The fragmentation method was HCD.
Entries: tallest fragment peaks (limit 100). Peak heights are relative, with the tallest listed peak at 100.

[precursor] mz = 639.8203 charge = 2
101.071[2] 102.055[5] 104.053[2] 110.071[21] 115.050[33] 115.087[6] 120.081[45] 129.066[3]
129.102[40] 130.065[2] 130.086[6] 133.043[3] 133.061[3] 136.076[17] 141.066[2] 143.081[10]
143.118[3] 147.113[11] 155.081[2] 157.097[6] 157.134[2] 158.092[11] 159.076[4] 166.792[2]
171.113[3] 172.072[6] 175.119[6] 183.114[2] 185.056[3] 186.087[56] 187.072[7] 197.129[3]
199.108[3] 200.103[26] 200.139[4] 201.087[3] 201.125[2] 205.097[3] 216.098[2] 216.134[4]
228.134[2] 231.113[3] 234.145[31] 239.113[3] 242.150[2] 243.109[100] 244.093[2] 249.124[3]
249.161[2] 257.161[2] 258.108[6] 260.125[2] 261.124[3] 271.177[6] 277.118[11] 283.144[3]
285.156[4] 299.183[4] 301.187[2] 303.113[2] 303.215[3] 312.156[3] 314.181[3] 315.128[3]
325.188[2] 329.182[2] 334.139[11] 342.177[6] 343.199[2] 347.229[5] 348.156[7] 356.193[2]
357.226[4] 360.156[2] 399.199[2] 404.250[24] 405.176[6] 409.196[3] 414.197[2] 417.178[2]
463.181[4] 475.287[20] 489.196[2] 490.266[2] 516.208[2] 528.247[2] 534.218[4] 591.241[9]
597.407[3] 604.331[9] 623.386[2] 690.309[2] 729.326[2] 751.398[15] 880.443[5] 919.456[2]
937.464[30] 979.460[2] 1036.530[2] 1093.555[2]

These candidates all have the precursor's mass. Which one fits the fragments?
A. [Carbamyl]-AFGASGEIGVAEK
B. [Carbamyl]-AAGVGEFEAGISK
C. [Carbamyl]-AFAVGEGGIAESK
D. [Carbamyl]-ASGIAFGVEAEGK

Answer: B

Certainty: 99%
Annotation: 101.07 = int(AG-28) | 102.06 = imm E | 115.05 = b1 | 120.08 = imm F | 129.07 = int(AG) | 129.10 = y1-18 | 130.09 = y1-17 | 143.12 = int(GI-28) | 147.11 = y1 | 157.10 = int(GV) | 158.09 = a2 | 159.08 = int(GE-28) | 171.11 = int(GI) | 183.11 = int(IS-18) | 186.09 = b2 | 187.07 = int(GE) | 201.09 = int(EA) | 201.13 = int(IS) | 216.13 = y2-18 | 228.13 = int(AGV) | 234.15 = y2 | 242.15 = int(AGI) | 243.11 = b3 | 249.12 = int(EF-28) | 258.11 = int(EAG) | 277.12 = int(EF) | 285.16 = int(AGVG) | 314.18 = a4 | 329.18 = int(AGIS) | 334.14 = int(GEF) | 342.18 = b4 | 347.23 = y3 | 348.16 = int(FEA) | 399.20 = b5 | 404.25 = y4 | 405.18 = int(FEAG) | 463.18 = int(GEFE) | 475.29 = y5 | 604.33 = y6 | 751.40 = y7 | 880.44 = y8 | 919.46 = y9-18 | 937.46 = y9 | 1036.53 = y10 | 1093.56 = y11